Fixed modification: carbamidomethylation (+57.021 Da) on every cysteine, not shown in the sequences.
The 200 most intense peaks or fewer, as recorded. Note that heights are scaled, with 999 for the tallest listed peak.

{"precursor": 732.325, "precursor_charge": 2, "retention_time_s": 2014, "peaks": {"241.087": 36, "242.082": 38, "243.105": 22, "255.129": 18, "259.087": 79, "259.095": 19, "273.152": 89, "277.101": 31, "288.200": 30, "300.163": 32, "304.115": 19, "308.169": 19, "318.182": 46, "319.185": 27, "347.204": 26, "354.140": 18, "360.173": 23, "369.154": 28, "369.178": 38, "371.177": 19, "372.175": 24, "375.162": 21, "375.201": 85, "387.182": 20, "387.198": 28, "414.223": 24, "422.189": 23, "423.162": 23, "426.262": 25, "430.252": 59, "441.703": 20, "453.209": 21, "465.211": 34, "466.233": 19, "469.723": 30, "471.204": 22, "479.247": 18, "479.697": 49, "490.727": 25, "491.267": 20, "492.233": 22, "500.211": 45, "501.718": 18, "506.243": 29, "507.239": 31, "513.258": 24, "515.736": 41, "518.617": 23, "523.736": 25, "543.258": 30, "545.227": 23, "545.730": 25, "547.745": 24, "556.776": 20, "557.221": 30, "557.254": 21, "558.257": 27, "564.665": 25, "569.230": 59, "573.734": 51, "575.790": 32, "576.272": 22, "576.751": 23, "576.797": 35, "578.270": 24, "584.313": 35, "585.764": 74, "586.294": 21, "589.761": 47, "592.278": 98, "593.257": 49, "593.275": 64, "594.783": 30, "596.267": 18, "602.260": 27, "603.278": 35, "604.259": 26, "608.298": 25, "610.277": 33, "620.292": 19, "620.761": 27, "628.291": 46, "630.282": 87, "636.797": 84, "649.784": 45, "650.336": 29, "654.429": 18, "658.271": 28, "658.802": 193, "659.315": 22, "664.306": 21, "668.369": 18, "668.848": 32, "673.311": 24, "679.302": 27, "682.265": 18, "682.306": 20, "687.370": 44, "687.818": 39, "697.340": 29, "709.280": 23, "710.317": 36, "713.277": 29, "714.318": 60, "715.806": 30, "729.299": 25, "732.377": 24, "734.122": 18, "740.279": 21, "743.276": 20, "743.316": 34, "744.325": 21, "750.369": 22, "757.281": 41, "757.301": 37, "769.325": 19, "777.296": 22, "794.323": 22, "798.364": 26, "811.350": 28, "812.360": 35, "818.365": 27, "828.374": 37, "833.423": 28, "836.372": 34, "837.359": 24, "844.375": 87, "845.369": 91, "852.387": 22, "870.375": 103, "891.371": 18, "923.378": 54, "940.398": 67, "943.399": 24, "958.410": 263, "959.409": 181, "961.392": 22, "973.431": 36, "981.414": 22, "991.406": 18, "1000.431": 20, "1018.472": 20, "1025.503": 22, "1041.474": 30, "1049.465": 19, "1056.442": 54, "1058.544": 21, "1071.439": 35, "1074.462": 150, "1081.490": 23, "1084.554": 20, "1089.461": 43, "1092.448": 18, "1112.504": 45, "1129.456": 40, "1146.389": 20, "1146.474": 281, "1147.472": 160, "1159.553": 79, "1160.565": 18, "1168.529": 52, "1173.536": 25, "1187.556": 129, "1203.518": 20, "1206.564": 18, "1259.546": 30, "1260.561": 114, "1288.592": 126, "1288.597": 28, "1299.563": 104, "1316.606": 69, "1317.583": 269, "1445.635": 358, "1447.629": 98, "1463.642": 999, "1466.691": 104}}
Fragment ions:
277.101: y2+
628.291: y5+
743.316: y6+
844.375: y7+
958.410: y8+
1089.461: y9+
545.227: y9++
1146.474: y10+
573.734: y10++
1259.546: y11+
630.282: y11++
318.182: b3+
375.201: b4+
506.243: b5+
620.292: b6+
836.372: b8+
973.431: b9+
1074.462: b10+
1187.556: b11+
1316.606: b12+
658.802: b12++
259.087: y2-H2O+
372.175: y3-H2O+
610.277: y5-H2O+
940.398: y8-H2O+
471.204: y8-NH3++
1071.439: y9-H2O+
1129.456: y10-NH3+
818.365: b8-H2O+
1056.442: b10-H2O+
585.764: b11-NH3++
1299.563: b12-NH3+
649.784: b12-H2O++
1159.553: a11+
1288.597: a12+
1463.642: p+
354.140: internal TDH
545.730: y9++ iso1
744.325: y6+ iso1
959.409: y8+ iso1
1147.472: y10+ iso1
1160.565: a11+ iso1
ID: FGIGMNTDHTLEE (0.98)
Modified residues: none | Calculated monoisotopic mass: 1462.6398 Da | Share of listed intensity explained: 44% | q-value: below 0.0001 | Species: Caulobacter vibrioides | Order not fixed by the main ion series: F1-G2

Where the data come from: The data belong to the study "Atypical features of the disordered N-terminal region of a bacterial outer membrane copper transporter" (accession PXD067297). The material is from Caulobacter vibrioides NA1000. Sample details: strain: NA1000; medium: PYE. Digestion enzyme: trypsin. MS used: timsTOF Pro.